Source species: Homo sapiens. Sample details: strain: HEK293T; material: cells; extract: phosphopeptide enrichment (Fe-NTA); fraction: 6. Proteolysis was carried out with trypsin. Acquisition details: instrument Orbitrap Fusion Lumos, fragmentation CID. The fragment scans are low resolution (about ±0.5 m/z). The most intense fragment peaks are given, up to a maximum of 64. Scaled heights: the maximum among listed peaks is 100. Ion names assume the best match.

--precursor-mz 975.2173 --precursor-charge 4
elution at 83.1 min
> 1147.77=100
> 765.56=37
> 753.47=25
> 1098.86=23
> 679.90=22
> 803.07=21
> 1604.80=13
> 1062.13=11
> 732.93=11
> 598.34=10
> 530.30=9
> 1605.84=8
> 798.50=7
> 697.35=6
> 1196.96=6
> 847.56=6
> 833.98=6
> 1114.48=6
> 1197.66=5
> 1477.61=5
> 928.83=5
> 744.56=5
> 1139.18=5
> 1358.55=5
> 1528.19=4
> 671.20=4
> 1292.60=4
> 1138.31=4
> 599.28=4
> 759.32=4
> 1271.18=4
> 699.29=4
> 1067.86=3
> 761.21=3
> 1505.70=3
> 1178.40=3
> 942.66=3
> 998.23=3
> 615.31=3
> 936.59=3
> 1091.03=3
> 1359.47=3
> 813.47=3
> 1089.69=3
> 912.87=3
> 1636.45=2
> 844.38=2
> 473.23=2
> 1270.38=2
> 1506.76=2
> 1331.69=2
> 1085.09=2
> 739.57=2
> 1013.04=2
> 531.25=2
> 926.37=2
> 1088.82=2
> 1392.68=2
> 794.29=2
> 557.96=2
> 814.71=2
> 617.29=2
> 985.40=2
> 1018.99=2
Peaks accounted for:
- 530.30: y3 +PGK[+229.1629]
- 697.35: y4 +S[+79.9663]
- 844.38: y5 +F
- 473.23: y6(2+) +T
- 912.87: y11(2+)
- 1147.77: y16(2+)
- 765.56: y16(3+)
- 1196.96: y17(2+) +V
- 598.34: b4
- 699.29: b5 +T
- 813.47: b6 +N
- 1114.48: b9 +DGE
- 1358.55: b11 +DE
- 679.90: b11(2+)
- 1505.70: b12 +F
- 753.47: b12(2+)
- 1604.80: b13 +V
- 803.07: b13(2+)
- 732.93: y16-98(3+) or y15(3+)
- 1098.86: y15(2+) or y16-98(2+)
- 531.25: y3 M+1
- 1359.47: b11 M+1
- 1506.76: b12 M+1
- 1605.84: b13 M+1
Proposed sequence: [+229.1629]-ASPITNDGEDEFVPSDGLDK[+229.1629]DEYTFS[+79.9663]PGK[+229.1629]
Reliability: 0.98
Elemental formula: C160[13C]12H261N35[15N]3O62P | Mass error: -2.3 ppm | Bond coverage: 12 of 28 | Species: Homo sapiens | Measured neutral mass: 3896.840 Da | Residues the ladder does not order: A1-I4, D7-E9, D10-E11, P14-L18, D19-Y23, P27-K29